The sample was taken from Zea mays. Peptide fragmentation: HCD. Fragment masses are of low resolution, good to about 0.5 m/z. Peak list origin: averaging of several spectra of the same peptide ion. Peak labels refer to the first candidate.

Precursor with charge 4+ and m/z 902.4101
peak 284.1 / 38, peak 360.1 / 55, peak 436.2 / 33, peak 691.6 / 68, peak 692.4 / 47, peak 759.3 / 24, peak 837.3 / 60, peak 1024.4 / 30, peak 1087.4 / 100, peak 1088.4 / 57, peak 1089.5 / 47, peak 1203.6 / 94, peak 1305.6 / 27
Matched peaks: 1087.4 = y8, 1305.6 = y10, 1088.4 = y8+i
Proposed peptide: IHDLIGTHTDVPAPDM[Oxidation]GTNAQTM[Oxidation]AWM[Oxidation]LDEYSK (low, 45%) / IHDLIGTHTDVPAPDM[Oxidation]GTNAQTM[Oxidation]AW[Oxidation]MLDEYSK (very low, 10%)
Too few site-determining ions to place the modification firmly.